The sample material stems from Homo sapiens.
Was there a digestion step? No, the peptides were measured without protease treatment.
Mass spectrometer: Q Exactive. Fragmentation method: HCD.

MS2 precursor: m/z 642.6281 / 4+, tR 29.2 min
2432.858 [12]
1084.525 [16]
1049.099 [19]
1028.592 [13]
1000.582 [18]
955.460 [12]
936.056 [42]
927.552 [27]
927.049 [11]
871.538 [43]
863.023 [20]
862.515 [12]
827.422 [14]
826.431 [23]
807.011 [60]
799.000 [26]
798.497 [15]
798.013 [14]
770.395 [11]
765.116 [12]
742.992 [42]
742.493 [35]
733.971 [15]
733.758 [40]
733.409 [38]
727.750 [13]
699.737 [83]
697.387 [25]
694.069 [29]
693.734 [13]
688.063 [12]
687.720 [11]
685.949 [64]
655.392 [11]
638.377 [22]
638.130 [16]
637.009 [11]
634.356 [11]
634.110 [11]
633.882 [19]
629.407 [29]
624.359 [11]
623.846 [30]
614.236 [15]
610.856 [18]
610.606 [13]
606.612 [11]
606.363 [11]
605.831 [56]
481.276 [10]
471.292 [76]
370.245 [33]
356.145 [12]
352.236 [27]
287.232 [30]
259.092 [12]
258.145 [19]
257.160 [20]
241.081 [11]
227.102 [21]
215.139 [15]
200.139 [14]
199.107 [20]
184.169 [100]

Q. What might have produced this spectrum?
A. GAKLTPEEEEILNKKRSKKIQK, 99%

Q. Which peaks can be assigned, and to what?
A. y10^2 629.407; y11^2 +L 685.949; y12^2 +I 742.493; y13^2 +E 807.011; y14^2 +E 871.538; y15^2 +E 936.056; y16^2 +E 1000.582; y17^2 +P 1049.099; y17^3 699.737; y18^3 +T 733.409; b3 +GAK 257.160; b4 +L 370.245; b5 +T 471.292; b7 +PE 697.387; b8 +E 826.431; b9 +E 955.460; b10 +E 1084.525; b20^3 765.116; y2-NH3 258.145; y12-NH3^2 733.971; y13-H2O^2 798.013; y13-NH3^2 798.497; y14-NH3^2 863.023; y15-H2O^2 927.049; y15-NH3^2 927.552; b4-H2O 352.236; parent-H2O^4 638.130; parent-NH3^4 638.377; internal TP 199.107; internal AK 200.139; internal LT 215.139; internal PE 227.102; internal EE-H2O 241.081; internal EE 259.092; internal PEE 356.145; y12^2 isotope 742.992; y13-NH3^2 isotope 799.000